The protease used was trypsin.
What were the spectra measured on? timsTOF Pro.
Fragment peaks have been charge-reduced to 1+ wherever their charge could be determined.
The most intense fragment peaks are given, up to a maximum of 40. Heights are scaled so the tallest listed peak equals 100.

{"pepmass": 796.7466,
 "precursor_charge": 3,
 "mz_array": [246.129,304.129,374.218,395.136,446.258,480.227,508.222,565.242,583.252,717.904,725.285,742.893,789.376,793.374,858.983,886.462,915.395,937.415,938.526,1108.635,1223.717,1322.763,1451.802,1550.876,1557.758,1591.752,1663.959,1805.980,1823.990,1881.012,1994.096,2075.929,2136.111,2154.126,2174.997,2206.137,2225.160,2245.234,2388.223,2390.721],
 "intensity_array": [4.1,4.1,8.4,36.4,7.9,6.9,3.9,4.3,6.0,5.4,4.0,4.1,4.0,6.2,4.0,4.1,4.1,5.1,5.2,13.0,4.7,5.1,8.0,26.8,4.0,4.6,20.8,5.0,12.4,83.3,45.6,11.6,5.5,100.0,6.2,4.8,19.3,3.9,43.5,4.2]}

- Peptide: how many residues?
  Peptide length = 21 residues.

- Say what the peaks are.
  y19 = 2154.126 | y17 = 1881.012 | y18 = 1994.096 | precursor = 2388.223 | b3 = 395.136 | y14 = 1550.876 | y15 = 1663.959 | y20 = 2225.160 | y10 = 1108.635 | y16 = 1823.990 | y13 = 1451.802 | y4 = 446.258 | a4 = 480.227 | y19-H2O = 2136.111 | y8 = 938.526 | y12 = 1322.763 | y16-H2O = 1805.980 | b5 = 565.242 | b4 = 508.222

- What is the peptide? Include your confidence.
  YAC(+57.02)LGC(+57.02)LVETLGIEHILAIDK
Match probability: 99%

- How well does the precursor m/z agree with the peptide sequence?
  Computed m/z 796.7482, giving -2.1 ppm error.

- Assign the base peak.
  It is y19 at m/z 2154.126: the last 19 residues (CLGCLVETLGIEHILAIDK), charge 1+.